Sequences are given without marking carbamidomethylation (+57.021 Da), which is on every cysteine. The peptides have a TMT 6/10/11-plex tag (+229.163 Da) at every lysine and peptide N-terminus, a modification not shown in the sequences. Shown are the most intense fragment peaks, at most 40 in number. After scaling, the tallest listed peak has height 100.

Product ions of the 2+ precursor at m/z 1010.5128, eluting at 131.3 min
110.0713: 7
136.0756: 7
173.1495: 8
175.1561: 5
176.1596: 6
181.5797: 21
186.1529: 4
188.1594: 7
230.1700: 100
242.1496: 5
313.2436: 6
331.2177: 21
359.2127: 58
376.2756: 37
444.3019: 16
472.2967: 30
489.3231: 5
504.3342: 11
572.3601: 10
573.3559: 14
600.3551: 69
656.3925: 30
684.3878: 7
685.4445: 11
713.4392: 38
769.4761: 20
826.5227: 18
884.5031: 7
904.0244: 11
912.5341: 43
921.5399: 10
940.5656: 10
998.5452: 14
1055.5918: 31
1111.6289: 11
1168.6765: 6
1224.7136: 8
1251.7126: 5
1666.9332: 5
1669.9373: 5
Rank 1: EIQILNDLT[+79.9663]S[+79.9663]QK - firm, 99%
Backbone bonds with an ion: 10 of 11 | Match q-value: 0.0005 | Source protein: Inner membrane complex protein 1g, putative (PF3D7_0525800, Q8I3K7) | Location: 197-208 | Protein's organism: Plasmodium falciparum | Observed mass: 2019.011 Da | Order not fixed by the main ion series: T9-S10
Peak identities:
- whole tag, 230.1700
- int(IQ), 242.1496
- a1, 331.2177
- b1, 359.2127
- y1, 376.2756
- a2, 444.3019
- b2, 472.2967
- y2, 504.3342
- a3, 572.3601
- y3-H3PO4, 573.3559
- b3, 600.3551
- a4, 685.4445
- b4, 713.4392
- b5, 826.5227
- b6, 940.5656
- b7, 1055.5918
- b8, 1168.6765
- b9-H3PO4, 1251.7126

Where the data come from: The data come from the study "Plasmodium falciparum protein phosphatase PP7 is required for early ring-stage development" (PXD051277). The sample was obtained from Plasmodium falciparum 3D7. Sample conditions: strain: 3D7 DiCre PP7-HA:loxP; material: schizonts (saponin-lysed parasite pellet); medium: RPMI 1640 with Albumax II in human erythrocytes; extract: SMOAC phosphopeptide enrichment, basic reversed-phase fractionation; tmt channels: vehicle (DMSO) vs rapamycin-induced PP7 disruption, 5 each; fraction: fraction 4. Enzyme: trypsin. The spectra come from Orbitrap Eclipse, and fragmentation was by HCD.